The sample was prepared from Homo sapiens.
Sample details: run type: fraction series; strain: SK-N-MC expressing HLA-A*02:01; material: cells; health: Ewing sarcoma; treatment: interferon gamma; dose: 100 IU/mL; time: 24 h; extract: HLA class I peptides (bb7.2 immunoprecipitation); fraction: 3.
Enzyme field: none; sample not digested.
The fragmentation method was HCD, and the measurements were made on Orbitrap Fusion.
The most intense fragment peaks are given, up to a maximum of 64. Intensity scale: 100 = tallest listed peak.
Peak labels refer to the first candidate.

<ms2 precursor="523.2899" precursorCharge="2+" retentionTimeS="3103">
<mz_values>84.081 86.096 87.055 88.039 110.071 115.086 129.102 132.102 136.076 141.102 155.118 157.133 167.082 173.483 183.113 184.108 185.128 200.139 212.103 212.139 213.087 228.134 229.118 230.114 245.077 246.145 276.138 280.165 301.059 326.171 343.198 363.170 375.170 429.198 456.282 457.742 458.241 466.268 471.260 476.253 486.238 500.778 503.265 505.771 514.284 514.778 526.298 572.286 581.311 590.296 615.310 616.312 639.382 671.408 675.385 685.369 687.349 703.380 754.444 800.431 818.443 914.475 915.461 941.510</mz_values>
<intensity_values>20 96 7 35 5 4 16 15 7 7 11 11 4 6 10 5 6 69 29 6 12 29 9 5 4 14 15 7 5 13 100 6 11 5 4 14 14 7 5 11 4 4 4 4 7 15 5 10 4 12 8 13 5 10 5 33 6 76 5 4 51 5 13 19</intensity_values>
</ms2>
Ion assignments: 84.081 [imm. K-NH3]; 86.096 [imm. L/I]; 87.055 [a1+]; 132.102 [y1+]; 184.108 [int PN-CO]; 200.139 [a2+]; 212.103 [int PN]; 228.134 [b2+]; 229.118 [y2-NH3+]; 246.145 [y2+]; 276.138 [int M[+15.9949]K]; 326.171 [y3-NH3+]; 343.198 [y3+]; 363.170 [int M[+15.9949]KS]; 375.170 [b3+]; 456.282 [y4+]; 457.742 [b8++]; 458.241 [b8++ isotope]; 466.268 [y8++]; 476.253 [int IM[+15.9949]KS]; 486.238 [b4-NH3+]; 503.265 [b4+]; 514.284 [precursor-H2O++]; 514.778 [precursor-NH3++]; 526.298 [b5-CH4SO+]; 572.286 [b5-H2O+]; 590.296 [b5+]; 639.382 [b6-CH4SO+]; 671.408 [y6+]; 675.385 [a6+]; 685.369 [b6-H2O+]; 703.380 [b6+]; 754.444 [y7-CH4SO+]; 800.431 [b7+]; 818.443 [y7+]; 914.475 [b8+]
Shortlist: {"NIM[+15.9949]KSIPNL": "99%"}
Molecular formula: C45H80N12O14S | Theoretical neutral mass: 1044.5638 Da | Matched intensity: 75% | Bond coverage: 8 of 8 | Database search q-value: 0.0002 | Measured neutral mass: 1044.565 Da | Order not fixed by the main ion series: none